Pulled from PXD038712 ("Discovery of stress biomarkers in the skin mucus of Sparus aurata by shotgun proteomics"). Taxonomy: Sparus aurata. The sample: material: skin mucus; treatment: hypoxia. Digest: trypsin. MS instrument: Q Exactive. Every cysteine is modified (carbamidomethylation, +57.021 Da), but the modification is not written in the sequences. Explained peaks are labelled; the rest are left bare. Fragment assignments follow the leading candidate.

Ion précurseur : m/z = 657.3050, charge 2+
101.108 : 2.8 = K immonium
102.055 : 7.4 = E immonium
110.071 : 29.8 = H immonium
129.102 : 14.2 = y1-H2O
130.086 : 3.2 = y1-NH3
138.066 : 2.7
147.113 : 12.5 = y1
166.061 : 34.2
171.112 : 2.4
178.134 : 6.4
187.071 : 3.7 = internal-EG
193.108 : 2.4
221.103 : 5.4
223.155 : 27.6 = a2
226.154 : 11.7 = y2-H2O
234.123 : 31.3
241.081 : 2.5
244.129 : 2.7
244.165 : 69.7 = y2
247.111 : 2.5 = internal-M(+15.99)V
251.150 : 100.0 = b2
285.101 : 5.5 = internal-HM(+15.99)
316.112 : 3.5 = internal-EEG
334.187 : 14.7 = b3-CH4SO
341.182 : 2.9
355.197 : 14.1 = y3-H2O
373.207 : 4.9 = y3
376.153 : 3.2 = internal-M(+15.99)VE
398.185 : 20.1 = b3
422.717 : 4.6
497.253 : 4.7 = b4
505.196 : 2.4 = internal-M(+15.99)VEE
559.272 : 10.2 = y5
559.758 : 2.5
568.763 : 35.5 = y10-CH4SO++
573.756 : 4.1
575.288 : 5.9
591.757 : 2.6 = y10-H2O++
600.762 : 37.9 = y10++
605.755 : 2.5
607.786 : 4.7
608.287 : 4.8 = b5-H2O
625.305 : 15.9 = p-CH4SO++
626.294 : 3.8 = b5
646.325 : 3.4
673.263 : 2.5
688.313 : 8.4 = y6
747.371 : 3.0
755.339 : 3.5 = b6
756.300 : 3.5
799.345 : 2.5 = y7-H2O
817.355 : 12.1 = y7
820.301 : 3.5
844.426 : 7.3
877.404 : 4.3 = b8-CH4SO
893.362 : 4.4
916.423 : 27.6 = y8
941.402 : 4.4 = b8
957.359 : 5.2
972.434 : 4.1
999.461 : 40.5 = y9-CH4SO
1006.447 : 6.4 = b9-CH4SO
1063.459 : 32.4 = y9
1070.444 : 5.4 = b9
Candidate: LHM(+15.99)VEEGEEPK (99%)
Mods: oxidation on M3; Chemical formula: C55H88N14O21S; Cleavages seen: 9 of 10; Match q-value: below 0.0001; Protein match: Scinderin like b (scinlb, A0A671XT38); Organism: Sparus aurata; Precursor neutral mass: 1312.595 Da; Stretches of unproven order: G7-E8